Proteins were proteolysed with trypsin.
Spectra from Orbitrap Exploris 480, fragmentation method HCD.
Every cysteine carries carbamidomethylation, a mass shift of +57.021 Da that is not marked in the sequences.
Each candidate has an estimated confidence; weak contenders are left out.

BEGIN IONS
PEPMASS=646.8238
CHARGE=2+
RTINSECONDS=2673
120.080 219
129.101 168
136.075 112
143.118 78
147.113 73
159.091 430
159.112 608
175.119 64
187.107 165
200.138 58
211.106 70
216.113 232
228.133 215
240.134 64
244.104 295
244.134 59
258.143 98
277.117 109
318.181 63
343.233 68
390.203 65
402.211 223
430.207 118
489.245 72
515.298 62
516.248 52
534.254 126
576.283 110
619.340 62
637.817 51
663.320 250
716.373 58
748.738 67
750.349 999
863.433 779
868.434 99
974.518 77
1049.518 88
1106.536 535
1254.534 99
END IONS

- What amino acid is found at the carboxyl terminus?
  It is arginine (R).

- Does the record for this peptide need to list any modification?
  The answer is no.

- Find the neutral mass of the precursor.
  It is 1291.633 Da, since (m/z − 1.00728) × 2 gives that value.

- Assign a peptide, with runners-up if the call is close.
  SVGWISSSWAGR
Confidence in the match: 99%

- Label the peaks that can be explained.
  750.349 [y7]; 863.433 [y8]; 159.112 [a2]; 1106.536 [y10]; 159.091 [imm. W]; 663.320 [y6]; 402.211 [a4]; 187.107 [b2]; 430.207 [b4]; 576.283 [y5]; 1049.518 [y9]; 175.119 [y1]; 516.248 [y9-H2O++]; 637.817 [p-H2O++]

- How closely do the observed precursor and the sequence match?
  By calculation the m/z is 646.8227, which means an error of +1.6 ppm.

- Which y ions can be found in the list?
  y1, y5, y6, y7, y8, y9 and y10.

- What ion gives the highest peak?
  m/z: 750.349 | Ion: y7 | Description: the last 7 residues (SSSWAGR), charge 1+